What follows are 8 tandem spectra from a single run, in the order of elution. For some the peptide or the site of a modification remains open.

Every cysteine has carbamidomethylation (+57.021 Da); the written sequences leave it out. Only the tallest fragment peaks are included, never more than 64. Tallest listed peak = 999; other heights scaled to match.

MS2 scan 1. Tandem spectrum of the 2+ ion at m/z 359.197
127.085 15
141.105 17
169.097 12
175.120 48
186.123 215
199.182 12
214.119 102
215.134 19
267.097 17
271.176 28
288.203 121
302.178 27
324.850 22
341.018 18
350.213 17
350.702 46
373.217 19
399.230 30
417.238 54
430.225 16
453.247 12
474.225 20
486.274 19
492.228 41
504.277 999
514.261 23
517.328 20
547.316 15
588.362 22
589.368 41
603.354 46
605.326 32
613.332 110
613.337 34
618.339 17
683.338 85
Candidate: AAASELR
Certainty: 40%
Other contenders: something unlisted, probability 60%
Annotated peaks: 175.120 [y1], 288.203 [y2], 417.238 [y3], 504.277 [y4], 214.119 [b3], 271.176 [y2-NH3], 399.230 [y3-H2O], 486.274 [y4-H2O], 186.123 [a3]

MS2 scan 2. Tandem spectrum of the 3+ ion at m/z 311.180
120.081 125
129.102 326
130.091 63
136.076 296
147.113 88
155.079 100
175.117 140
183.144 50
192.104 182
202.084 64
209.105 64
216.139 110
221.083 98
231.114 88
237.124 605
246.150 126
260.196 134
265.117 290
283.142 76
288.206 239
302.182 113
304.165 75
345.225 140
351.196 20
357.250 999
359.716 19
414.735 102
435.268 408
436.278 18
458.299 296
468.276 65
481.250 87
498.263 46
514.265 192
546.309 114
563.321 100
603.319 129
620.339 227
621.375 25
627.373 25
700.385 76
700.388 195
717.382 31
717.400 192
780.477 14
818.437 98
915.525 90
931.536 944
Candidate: none found

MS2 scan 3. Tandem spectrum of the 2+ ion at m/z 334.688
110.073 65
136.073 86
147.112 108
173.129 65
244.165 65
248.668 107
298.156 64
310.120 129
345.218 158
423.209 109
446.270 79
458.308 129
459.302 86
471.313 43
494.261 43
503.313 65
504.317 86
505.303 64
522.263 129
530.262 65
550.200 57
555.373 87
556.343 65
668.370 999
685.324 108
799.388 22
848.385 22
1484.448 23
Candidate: no reliable match

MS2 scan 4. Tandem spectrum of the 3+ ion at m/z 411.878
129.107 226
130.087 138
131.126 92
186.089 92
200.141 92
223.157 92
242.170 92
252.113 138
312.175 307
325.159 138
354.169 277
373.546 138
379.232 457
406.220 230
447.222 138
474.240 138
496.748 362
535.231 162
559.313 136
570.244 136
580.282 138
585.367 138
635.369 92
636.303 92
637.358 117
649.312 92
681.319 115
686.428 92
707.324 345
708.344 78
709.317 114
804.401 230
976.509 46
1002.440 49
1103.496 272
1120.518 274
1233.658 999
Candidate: no peptide assigned

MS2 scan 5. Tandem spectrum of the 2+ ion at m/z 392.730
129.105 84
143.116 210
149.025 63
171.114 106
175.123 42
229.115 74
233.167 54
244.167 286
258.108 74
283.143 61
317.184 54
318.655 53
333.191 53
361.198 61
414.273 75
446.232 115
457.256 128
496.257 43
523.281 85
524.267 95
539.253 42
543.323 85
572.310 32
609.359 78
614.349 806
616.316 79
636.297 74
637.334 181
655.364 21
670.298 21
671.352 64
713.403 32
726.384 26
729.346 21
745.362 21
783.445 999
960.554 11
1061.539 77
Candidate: AVAEGIPK
Certainty: 70%
Other contenders: something unlisted, probability 30%
Annotated peaks: 244.167 [y2], 414.273 [y4], 543.323 [y5], 614.349 [y6], 171.114 [b2], 523.281 [b6-H2O], 143.116 [a2], 258.108 [internal AEG]

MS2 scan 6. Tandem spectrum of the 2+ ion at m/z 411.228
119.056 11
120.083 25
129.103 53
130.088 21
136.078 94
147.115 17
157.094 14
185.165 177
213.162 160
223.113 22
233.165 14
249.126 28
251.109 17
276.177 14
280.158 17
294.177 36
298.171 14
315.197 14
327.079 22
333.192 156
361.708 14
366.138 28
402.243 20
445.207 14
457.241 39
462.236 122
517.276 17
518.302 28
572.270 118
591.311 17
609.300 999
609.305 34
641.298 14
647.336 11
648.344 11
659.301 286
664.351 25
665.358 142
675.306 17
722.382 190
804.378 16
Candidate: VLFEGTR
Certainty: 80%
Other contenders: something unlisted, probability 20%
Annotated peaks: 333.192 [y3], 462.236 [y4], 609.300 [y5], 722.382 [y6], 213.162 [b2], 647.336 [b6], 445.207 [y4-NH3], 185.165 [a2], 120.083 [F immonium]

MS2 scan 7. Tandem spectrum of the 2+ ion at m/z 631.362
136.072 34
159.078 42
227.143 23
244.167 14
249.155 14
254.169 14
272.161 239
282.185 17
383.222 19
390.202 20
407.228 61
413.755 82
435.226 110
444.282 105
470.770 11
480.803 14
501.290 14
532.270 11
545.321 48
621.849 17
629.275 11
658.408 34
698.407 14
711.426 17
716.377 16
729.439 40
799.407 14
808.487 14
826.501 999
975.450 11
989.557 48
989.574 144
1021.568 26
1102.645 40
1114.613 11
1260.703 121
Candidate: unassigned

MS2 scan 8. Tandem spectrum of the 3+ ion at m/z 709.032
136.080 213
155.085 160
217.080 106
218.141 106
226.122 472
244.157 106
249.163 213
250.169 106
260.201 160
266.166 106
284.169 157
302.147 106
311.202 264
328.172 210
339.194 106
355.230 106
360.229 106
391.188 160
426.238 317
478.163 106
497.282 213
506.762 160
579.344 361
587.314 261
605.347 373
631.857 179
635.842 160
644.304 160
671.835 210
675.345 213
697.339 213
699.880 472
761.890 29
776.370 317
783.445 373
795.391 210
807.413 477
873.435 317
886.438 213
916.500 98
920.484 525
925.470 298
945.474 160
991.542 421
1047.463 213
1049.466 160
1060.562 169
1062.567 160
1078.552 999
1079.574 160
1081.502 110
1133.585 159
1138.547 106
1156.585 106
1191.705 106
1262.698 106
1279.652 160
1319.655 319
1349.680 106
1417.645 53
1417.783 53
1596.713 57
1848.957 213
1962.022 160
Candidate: no confident match

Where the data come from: Protease for the digest: trypsin.